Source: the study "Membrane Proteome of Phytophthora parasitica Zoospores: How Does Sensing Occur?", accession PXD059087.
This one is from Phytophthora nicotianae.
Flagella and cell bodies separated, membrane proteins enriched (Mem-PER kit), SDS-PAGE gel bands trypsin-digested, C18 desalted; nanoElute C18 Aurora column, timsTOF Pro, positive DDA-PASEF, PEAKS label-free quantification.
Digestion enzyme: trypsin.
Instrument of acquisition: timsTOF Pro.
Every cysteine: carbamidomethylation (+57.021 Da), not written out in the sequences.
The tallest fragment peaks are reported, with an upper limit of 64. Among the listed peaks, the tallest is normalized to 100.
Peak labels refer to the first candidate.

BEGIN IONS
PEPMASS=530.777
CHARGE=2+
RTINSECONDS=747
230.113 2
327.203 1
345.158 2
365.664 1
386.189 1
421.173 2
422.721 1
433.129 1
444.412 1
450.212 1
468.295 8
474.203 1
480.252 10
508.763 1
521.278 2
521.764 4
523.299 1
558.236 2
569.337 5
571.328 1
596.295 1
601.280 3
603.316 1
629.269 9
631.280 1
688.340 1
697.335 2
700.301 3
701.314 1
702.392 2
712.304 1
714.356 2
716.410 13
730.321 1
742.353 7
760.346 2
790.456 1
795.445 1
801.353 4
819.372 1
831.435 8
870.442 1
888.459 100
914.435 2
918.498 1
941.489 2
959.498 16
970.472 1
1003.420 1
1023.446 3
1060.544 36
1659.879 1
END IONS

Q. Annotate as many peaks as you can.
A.
888.459 y8
1060.544 precursor
959.498 y9
716.410 y6
480.252 y9²⁺
831.435 y7
468.295 y4
569.337 y5
521.764 precursor-H2O²⁺
801.353 b8
914.435 b9
941.489 y9-H2O
230.113 b3
421.173 internal-GDFT
870.442 y8-H2O
474.203 b5-H2O
365.664 b7²⁺
712.304 b7-H2O
730.321 b7

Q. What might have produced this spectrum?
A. TAGDFTHALK
Reliability: 0.99
Runners-up: none in contention

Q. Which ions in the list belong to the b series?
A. b3, b7, b8 and b9.

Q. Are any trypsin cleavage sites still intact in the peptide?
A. It has none.